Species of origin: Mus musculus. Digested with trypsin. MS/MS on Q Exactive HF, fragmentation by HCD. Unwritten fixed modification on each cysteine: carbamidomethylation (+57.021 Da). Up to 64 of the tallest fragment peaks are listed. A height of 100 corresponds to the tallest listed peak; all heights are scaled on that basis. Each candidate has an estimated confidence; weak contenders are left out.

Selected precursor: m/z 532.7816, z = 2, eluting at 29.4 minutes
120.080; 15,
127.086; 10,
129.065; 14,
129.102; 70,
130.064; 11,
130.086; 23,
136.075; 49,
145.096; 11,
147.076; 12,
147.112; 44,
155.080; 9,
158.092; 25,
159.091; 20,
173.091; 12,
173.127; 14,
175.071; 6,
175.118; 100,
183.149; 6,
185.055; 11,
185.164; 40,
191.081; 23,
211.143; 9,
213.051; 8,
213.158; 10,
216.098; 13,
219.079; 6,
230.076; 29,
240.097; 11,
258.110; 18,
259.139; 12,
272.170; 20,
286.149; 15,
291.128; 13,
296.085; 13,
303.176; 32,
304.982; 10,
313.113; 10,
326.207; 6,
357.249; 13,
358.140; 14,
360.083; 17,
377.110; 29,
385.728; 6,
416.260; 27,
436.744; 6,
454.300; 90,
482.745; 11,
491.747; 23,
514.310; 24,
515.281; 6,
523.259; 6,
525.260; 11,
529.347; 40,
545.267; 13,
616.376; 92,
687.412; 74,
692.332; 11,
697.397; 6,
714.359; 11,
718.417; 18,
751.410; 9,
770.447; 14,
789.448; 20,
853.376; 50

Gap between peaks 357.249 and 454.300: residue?
The residue mass of proline (P) is 97.053, which matches the gap of 97.051.

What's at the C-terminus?
Lysine, written K.

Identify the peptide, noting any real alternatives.
- SSTATYPPIK - 0.99

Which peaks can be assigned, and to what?
| m/z | ion |
|---|---|
| 129.102 | y1-H2O |
| 130.086 | y1-NH3 |
| 136.075 | imm Y |
| 147.076 | a2 |
| 147.112 | y1 |
| 175.071 | b2 |
| 258.110 | b3-H2O |
| 357.249 | y3 |
| 436.744 | y8-H2O 2+ |
| 454.300 | y4 |
| 718.417 | y6 |
| 789.448 | y7 |

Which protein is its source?
RecQ-like DNA helicase BLM (Blm, O88700), residues 587 to 596.